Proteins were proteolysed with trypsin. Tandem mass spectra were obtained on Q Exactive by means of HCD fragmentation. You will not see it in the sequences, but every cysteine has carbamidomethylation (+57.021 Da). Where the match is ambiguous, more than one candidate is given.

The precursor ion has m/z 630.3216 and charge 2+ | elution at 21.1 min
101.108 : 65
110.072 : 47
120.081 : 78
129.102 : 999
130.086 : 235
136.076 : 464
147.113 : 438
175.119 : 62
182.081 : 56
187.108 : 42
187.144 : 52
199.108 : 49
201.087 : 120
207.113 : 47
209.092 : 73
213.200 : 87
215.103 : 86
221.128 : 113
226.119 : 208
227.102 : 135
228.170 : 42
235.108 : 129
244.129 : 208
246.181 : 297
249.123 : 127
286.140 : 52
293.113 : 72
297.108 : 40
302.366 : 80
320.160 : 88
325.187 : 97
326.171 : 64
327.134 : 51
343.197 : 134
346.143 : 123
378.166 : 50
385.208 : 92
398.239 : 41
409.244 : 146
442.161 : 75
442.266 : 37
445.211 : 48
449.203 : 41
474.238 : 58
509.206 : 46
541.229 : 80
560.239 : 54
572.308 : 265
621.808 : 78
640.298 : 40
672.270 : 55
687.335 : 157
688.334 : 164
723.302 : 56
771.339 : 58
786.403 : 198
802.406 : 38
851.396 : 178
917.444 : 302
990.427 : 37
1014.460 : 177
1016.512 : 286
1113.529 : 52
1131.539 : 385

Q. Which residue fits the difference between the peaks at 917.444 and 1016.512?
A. The gap comes to 99.068. The residue that fits is valine (V), residue mass 99.068.

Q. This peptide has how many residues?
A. The peptide is 10 residues long.

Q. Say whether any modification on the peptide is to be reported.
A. No.

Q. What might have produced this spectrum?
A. KDVMVDYYVK (secure, 99%)

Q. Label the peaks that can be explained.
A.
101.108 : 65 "a1+"
110.072 : 47 "none"
120.081 : 78 "none"
129.102 : 999 "y1-H2O+"
130.086 : 235 "y1-NH3+"
136.076 : 464 "immonium Y"
147.113 : 438 "y1+"
175.119 : 62 "none"
182.081 : 56 "none"
187.108 : 42 "int DV-CO"
187.144 : 52 "none"
199.108 : 49 "none"
201.087 : 120 "none"
207.113 : 47 "none"
209.092 : 73 "none"
213.200 : 87 "none"
215.103 : 86 "int DV"
221.128 : 113 "none"
226.119 : 208 "b2-H2O+"
227.102 : 135 "b2-NH3+"
228.170 : 42 "y2-H2O+"
235.108 : 129 "none"
244.129 : 208 "b2+"
246.181 : 297 "y2+"
249.123 : 127 "none"
286.140 : 52 "none"
293.113 : 72 "none"
297.108 : 40 "none"
302.366 : 80 "none"
320.160 : 88 "none"
325.187 : 97 "b3-H2O+"
326.171 : 64 "b3-NH3+"
327.134 : 51 "int YY"
343.197 : 134 "b3+"
346.143 : 123 "int DVM"
378.166 : 50 "int VDY"
385.208 : 92 "none"
398.239 : 41 "none"
409.244 : 146 "y3+"
442.161 : 75 "int DYY"
442.266 : 37 "none"
445.211 : 48 "int DVMV"
449.203 : 41 "none"
474.238 : 58 "b4+"
509.206 : 46 "int MVDY"
541.229 : 80 "int VDYY"
560.239 : 54 "none"
572.308 : 265 "y4+"
621.808 : 78 "precursor-NH3++"
640.298 : 40 "none"
672.270 : 55 "none"
687.335 : 157 "y5+"
688.334 : 164 "b6+"
723.302 : 56 "none"
771.339 : 58 "none"
786.403 : 198 "y6+"
802.406 : 38 "none"
851.396 : 178 "b7+"
917.444 : 302 "y7+"
990.427 : 37 "none"
1014.460 : 177 "b8+"
1016.512 : 286 "y8+"
1113.529 : 52 "b9+"
1131.539 : 385 "y9+"

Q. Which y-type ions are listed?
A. y1, y2, y3, y4, y5, y6, y7, y8 and y9.